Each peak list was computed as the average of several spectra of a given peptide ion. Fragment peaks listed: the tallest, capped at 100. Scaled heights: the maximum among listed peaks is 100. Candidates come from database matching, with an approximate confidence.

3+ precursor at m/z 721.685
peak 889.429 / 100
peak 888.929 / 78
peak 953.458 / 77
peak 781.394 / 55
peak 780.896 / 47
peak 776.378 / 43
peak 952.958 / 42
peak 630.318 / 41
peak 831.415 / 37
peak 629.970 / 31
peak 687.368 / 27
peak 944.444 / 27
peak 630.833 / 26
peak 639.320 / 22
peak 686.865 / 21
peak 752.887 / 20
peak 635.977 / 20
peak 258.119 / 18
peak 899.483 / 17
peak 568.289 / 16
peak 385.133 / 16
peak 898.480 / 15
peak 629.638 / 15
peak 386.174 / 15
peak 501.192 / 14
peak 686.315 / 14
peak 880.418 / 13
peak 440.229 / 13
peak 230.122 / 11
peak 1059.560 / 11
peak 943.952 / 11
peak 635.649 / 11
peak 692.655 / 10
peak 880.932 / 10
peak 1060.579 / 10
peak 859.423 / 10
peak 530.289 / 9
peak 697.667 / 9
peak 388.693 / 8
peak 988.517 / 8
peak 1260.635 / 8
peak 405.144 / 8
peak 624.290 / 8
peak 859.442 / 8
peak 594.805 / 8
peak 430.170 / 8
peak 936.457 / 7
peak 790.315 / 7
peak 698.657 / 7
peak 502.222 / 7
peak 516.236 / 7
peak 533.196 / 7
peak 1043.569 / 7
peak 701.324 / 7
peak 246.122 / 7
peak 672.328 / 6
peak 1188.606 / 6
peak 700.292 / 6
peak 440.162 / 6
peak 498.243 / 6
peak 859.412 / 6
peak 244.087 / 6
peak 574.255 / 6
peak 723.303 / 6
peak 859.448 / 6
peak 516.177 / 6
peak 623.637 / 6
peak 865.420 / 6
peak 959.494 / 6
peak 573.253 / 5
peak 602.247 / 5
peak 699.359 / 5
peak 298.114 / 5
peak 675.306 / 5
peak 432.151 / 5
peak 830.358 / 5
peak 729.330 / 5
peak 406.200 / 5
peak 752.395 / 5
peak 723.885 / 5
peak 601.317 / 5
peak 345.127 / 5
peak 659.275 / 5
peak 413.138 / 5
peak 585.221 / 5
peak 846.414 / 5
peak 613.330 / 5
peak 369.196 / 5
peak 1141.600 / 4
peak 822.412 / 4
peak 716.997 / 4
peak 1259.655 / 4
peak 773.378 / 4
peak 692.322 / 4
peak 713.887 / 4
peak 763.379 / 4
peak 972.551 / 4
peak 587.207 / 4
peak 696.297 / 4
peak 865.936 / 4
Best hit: AWQ(+0.98)DTGMLAEAVLHAQAHGR (confident)
Modifications: deamidation on Q3; Formula: C93H143N29O29S; Monoisotopic mass: 2162.0327 Da; Intensity explained: 57%; Bonds covered: 15 of 19
Peak assignments: 889.429 y17^2 isotope, 888.929 y17^2, 953.458 y18^2, 781.394 y15^2 isotope, 780.896 y15^2, 776.378 y7, 630.318 y12^2, 831.415 y16^2, 687.368 y13^2 isotope, 944.444 y18-H2O^2, 639.320 y6, 686.865 y13^2, 635.977 y18^3, 258.119 b2, 568.289 y5, 880.418 y17-NH3^2, 440.229 y4, 230.122 a2, 1059.560 y10, 880.932 y17-NH3^2 isotope, 1060.579 y10 isotope, 530.289 y10^2, 388.693 y7^2, 988.517 y9, 405.144 internal DTGM, 594.805 y11^2, 1188.606 y11, 752.395 y14^2, 585.221 b5-H2O, 369.196 y3, 822.412 y16-H2O^2, 1259.655 y12

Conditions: The sample comes from Zea mays. The experiment used CID for fragmentation.